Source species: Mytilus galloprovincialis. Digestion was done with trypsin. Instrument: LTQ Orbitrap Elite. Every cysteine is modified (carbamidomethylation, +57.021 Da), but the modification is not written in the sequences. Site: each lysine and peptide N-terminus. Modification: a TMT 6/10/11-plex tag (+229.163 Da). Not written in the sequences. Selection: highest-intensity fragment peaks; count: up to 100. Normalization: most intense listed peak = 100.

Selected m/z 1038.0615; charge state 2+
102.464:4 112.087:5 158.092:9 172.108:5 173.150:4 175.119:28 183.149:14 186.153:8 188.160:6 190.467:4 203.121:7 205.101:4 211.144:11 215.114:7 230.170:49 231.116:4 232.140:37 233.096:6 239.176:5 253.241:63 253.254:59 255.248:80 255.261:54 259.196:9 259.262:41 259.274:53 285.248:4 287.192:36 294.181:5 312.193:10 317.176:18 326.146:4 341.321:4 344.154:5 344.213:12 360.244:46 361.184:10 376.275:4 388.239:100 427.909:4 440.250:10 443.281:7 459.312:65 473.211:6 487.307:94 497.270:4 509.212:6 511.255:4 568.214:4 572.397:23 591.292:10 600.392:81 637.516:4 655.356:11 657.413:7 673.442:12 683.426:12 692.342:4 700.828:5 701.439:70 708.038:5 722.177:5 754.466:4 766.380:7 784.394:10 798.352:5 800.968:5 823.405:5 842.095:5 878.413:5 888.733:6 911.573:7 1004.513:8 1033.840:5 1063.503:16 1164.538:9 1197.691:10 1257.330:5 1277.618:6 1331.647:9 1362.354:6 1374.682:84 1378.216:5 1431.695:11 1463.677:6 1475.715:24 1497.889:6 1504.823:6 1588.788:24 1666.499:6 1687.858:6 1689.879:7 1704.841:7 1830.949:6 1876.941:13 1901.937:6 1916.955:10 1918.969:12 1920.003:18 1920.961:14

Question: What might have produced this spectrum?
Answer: GTVLTPLTGAGWTMVEGR (99%)

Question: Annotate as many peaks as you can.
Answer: 175.12 = y1 +R, 232.14 = y2 +G, 361.18 = y3 +E, 591.29 = y5 +MV, 692.34 = y6 +T, 878.41 = y7 +W, 1063.50 = y10 +GAG, 1164.54 = y11 +T, 1277.62 = y12 +L, 1374.68 = y13 +P, 1475.72 = y14 +T, 1588.79 = y15 +L, 1687.86 = y16 +V, 287.19 = b1 +G, 388.24 = b2 +T, 487.31 = b3 +V, 600.39 = b4 +L, 701.44 = b5 +T, 911.57 = b7 +PL, 1197.69 = b11, 158.09 = y1-NH3, 215.11 = y2-NH3, 344.15 = y3-NH3, 683.43 = b5-H2O, 259.20 = a1, 360.24 = a2, 459.31 = a3, 572.40 = a4, 673.44 = a5, 183.15 = internal-PL-CO, 203.12 = internal-MV-CO, 205.10 = internal-TM-CO, 211.14 = internal-PL, 231.12 = internal-MV, 233.10 = internal-TM, 294.18 = internal-LTP-H2O, 312.19 = internal-LTP, 440.25 = internal-PLTGA, 497.27 = internal-PLTGAG, 112.09 = imm. R-NH3, 230.17 = intact tag

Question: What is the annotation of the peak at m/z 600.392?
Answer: mz=600.392; ion=b4; description=the first 4 residues (GTVL), charge 1+

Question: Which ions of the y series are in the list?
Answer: y1, y2, y3, y5, y6, y7, y10, y11, y12, y13, y14, y15 and y16.

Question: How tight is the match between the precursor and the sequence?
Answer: From the calculated m/z, 1038.0615, an error of 0.0 ppm follows.

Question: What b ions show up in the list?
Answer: b1, b2, b3, b4, b5, b7 and b11.